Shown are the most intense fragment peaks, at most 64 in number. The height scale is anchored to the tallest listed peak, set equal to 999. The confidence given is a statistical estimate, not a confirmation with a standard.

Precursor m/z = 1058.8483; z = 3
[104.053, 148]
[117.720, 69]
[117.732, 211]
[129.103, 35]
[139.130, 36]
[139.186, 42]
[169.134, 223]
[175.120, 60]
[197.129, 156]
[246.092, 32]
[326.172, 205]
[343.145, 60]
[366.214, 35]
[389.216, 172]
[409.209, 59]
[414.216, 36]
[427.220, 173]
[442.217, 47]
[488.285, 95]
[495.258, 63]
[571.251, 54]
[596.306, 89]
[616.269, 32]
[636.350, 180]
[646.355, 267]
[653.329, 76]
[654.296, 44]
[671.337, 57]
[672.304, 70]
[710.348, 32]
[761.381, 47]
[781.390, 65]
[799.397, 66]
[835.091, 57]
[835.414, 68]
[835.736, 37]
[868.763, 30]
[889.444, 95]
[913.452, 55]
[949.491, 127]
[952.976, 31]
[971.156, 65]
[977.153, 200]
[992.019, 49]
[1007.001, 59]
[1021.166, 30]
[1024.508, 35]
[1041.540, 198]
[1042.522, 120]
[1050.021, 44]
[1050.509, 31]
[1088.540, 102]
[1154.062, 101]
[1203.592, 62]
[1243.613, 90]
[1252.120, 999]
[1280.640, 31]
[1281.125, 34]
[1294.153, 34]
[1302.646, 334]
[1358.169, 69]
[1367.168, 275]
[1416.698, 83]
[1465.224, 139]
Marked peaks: 104.053 = imm(M), 169.134 = int(PV-CO), 175.120 = y1, 197.129 = int(PV), 246.092 = b3, 326.172 = int(PVE), 343.145 = b4, 427.220 = int(PVET), 442.217 = b5, 571.251 = b6, 636.350 = y5, 654.296 = b7-H2O, 672.304 = b7, 949.491 = y16^2, 977.153 = y25^3, 1007.001 = y17^2, 1088.540 = y18^2, 1154.062 = y19^2, 1203.592 = y20^2, 1243.613 = y21-NH3^2, 1252.120 = y21^2, 1302.646 = y22^2, 1358.169 = y23-H2O^2, 1367.168 = y23^2, 1416.698 = y24^2, 1465.224 = y25^2
Candidate peptides:
#1 GGMPVETPVMYDLQNNAIREHADKFGER, highly likely
Modifications: none; Calculated monoisotopic mass: 3173.5023 Da; Error: +6.6 ppm; Protein: Threonine--tRNA ligase (thrS, Q6M057); Species: Methanococcus maripaludis; Precursor neutral mass: 3173.523 Da; Order taken from the database: G1-M3, L13-D23, K24-E27

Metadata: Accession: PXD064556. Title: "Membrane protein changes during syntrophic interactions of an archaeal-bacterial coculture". Species listed for the study: Nitratidesulfovibrio vulgaris str. Hildenborough and Methanococcus maripaludis S2. Sample conditions: material: whole cells; medium: CCMA medium, anaerobic, 37 °C; time: stationary phase. Peptides were generated by digestion with trypsin. Instrument: Orbitrap Exploris 480 (fragmentation by HCD).